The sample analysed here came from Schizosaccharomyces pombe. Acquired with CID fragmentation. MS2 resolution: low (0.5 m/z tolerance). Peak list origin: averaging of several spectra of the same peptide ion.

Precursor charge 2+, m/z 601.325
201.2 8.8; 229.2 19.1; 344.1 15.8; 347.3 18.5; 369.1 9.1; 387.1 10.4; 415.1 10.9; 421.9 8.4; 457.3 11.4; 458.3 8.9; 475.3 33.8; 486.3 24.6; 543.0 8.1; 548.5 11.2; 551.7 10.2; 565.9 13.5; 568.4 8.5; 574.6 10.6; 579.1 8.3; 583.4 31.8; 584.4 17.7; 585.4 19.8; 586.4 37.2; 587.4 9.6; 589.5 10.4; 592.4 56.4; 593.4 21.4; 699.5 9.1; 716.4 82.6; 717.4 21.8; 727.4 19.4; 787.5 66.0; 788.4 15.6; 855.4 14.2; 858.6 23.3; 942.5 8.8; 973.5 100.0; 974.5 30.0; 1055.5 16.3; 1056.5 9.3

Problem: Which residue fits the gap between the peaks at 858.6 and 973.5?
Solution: That is a gap of 114.9, so it matches aspartate (D) (residue mass 115.0).

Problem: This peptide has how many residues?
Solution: 11 amino acid residues.

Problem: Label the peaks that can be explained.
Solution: y3 = 347.3; y4 = 475.3; y6 = 716.4; y7 = 787.5; y8 = 858.6; y9 = 973.5; b2 = 229.2; b3 = 344.1; b4 = 415.1; b5 = 486.3; b7 = 727.4; b8 = 855.4; b9 = 942.5; b10 = 1055.5; y4-H2O = 457.3; a2 = 201.2; a4 = 387.1; prec-H2O++ = 592.4; y6 isotope = 717.4; y7 isotope = 788.4; y9 isotope = 974.5; b10 isotope = 1056.5

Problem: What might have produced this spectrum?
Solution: VEDAALQQSLK
Conf.: very high

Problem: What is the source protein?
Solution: Pre-mRNA-splicing factor brr2 (brr2, Q9UT24), residues 1639 to 1649.

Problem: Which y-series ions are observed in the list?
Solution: y3, y4, y6, y7, y8 and y9.

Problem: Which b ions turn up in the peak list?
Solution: b2, b3, b4, b5, b7, b8, b9 and b10.